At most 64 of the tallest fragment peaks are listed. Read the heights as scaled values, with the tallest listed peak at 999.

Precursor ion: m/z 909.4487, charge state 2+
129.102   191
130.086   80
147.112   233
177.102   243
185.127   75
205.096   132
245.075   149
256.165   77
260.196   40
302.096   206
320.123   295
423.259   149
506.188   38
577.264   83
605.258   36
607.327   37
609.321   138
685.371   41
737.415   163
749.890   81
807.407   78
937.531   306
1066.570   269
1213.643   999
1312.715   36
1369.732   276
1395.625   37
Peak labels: [(147.11, "y1"), (260.20, "y2"), (423.26, "y3"), (609.32, "y5"), (737.42, "y6"), (937.53, "y8"), (1066.57, "y9"), (1213.64, "y10"), (607.33, "y10++"), (1312.72, "y11"), (1369.73, "y12"), (685.37, "y12++"), (749.89, "y13++"), (807.41, "y14++"), (205.10, "b2"), (320.12, "b3"), (506.19, "b5"), (605.26, "b6"), (1395.63, "b13"), (129.10, "y1-H2O"), (130.09, "y1-NH3"), (177.10, "a2"), (577.26, "a6"), (245.08, "int. DE"), (302.10, "int. DEG")]
Ranking:
* GFDEGVFESIKADYLK (99%)
Mods: none
Elemental formula: C84H124N18O27
Theoretical neutral mass: 1816.8883 Da
Mass error: -3.0 ppm
Intensity explained: 97%
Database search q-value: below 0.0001
Observed mass: 1816.883 Da

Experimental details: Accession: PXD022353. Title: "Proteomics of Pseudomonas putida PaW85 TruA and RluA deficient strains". The biological material was derived from Pseudomonas putida KT2440. Digested with trypsin. The mass spectrometer was LTQ Orbitrap XL.